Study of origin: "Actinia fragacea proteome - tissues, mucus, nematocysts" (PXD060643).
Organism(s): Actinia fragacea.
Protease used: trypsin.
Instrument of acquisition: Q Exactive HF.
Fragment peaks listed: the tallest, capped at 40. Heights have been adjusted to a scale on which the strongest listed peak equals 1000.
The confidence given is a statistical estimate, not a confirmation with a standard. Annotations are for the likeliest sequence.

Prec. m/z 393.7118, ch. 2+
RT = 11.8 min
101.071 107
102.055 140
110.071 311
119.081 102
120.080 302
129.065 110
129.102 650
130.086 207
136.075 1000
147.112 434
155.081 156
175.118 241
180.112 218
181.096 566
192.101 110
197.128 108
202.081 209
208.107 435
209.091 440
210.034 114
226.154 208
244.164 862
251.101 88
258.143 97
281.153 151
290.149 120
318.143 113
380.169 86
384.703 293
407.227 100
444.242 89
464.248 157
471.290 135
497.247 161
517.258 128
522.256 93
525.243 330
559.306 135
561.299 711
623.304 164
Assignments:
y1+	147.112
y2+	244.164
y3+	407.227
y4+	464.248
y5+	561.299
y5++	281.153
y1-H2O+	129.102
y1-NH3+	130.086
y2-H2O+	226.154
b2-H2O+	208.107
b2-NH3+	209.091
b5-H2O+	525.243
a1+	101.071
precursor-H2O++	384.703
internal-PG	155.081
internal-PGY	318.143
Y immonium	136.075
Candidate sequences: {"QPPGYPK": "near certain"}
Modified residues: none
Calculated monoisotopic mass: 785.4072 Da
Explained intensity: 62%
Bond coverage: 5 of 6
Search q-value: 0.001
Measured neutral mass: 785.409 Da
Order not shown by the fragments: Q1-P2